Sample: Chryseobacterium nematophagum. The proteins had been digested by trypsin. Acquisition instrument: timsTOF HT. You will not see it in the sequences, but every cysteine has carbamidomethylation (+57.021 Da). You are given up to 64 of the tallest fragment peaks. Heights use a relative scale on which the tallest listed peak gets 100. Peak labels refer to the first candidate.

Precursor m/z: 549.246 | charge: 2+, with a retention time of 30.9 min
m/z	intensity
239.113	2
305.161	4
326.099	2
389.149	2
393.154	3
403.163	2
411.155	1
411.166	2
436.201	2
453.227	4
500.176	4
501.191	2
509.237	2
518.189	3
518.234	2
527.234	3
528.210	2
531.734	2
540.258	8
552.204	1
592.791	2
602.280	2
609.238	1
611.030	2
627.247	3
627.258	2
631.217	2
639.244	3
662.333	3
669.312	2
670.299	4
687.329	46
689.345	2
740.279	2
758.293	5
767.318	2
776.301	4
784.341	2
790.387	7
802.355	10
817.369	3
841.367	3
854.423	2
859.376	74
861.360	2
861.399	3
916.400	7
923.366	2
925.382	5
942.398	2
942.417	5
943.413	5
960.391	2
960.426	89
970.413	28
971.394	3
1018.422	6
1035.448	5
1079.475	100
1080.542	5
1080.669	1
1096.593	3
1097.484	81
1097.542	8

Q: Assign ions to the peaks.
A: [(239.113, "b2"), (305.161, "y2-NH3"), (393.154, "b4-H2O"), (411.166, "b4"), (436.201, "y3-NH3"), (453.227, "y3"), (540.258, "y4"), (627.247, "b6-H2O"), (669.312, "y5-H2O"), (670.299, "y5-NH3"), (687.329, "y5"), (758.293, "b7-H2O"), (776.301, "b7"), (784.341, "y6-H2O"), (802.355, "y6"), (841.367, "y7-H2O"), (859.376, "y7"), (923.366, "b8"), (942.417, "y8-H2O"), (943.413, "y8-H2O M+1"), (960.426, "y8"), (1097.484, "precursor")]

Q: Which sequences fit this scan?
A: HTGDFSMFR
How sure: near certain, 99%

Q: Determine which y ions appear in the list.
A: y3, y4, y5, y6, y7 and y8.